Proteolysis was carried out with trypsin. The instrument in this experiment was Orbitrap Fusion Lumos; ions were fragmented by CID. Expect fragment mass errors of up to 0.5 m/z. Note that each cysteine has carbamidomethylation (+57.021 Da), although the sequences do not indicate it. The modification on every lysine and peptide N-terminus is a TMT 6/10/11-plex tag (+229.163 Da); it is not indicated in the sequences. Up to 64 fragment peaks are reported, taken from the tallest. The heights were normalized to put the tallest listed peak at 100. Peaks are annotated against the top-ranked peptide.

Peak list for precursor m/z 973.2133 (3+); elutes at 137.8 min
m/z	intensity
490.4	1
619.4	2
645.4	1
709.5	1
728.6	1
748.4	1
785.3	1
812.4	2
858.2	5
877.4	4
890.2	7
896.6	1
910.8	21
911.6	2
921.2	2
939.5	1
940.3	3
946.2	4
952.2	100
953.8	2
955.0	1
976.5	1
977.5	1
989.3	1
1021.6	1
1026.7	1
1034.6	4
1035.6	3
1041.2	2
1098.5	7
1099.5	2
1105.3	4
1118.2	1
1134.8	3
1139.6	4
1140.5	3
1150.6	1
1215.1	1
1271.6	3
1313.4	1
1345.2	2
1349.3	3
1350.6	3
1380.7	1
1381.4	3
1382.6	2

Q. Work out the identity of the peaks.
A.
1098.5,y7
890.2,y11^2+
877.4,b5
1139.6,b7 +VY
910.8,b11^2+
1105.3,b14^2+ +PYE
1099.5,y7 13C
1140.5,b7 13C

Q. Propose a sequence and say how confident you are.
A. FLEEEVYPLLKPYESVM[+15.9949]K
Posterior probability: 0.99